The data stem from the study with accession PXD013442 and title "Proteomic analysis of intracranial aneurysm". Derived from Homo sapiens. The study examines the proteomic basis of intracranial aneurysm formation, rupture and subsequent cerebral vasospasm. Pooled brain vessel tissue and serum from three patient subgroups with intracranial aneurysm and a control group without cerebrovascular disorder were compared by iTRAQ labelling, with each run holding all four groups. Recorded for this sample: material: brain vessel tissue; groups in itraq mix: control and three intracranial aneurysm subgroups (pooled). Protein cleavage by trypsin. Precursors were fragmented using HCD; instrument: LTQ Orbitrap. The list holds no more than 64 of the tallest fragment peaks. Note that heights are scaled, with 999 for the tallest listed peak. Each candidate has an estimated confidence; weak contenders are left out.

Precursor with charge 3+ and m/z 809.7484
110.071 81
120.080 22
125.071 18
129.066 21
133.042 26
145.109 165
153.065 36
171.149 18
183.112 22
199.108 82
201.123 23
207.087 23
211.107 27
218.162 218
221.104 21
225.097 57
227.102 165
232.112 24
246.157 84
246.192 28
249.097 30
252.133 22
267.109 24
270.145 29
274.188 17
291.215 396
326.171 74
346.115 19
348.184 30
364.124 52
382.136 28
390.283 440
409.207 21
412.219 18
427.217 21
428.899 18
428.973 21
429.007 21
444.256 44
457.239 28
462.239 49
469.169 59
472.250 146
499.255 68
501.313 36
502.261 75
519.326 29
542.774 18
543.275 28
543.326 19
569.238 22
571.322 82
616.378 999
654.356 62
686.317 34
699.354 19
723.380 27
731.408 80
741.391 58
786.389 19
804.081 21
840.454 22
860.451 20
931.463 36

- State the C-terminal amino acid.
  Lysine, written K.

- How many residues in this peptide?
  The peptide has 19 residues.

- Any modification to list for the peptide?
  Modified: yes (an iTRAQ 4-plex tag on the N-terminus, carbamidomethylation on C6 and an iTRAQ 4-plex tag on K19).

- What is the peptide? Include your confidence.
  #1 [+144.1021]-TPEVTC[+57.0215]VVVDVSHEDPEVK[+144.1021] [0.99]

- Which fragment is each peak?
  110.071  immonium H
133.042  immonium C(cam)
145.109  tag ion
183.112  internal VT-H2O
199.108  internal PE-CO
201.123  internal VT
207.087  internal SH-H2O
218.162  a1+
225.097  internal SH
227.102  internal PE
246.157  b1+
249.097  internal HE-H2O
267.109  internal HE
274.188  y1-NH3+
291.215  y1+
326.171  internal PEV
364.124  internal HED-H2O
382.136  internal HED
390.283  y2+
427.217  internal PEVT
444.256  a3+
469.169  internal SHED
472.250  b3+
499.255  y7++
501.313  y3-H2O+
519.326  y3+
542.774  y8++
543.326  a4+
571.322  b4+
616.378  y4+
654.356  b5-H2O+
686.317  internal PEVTC[+57.0215]V
699.354  y11++
731.408  y5+
804.081  parent-NH3+++
860.451  y6+
931.463  b7+

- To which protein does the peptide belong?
  Immunoglobulin gamma-1 heavy chain (P0DOX5), residues 258 to 276; number of other genes with the same peptide: 1.

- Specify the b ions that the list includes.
  b1, b3, b4 and b7.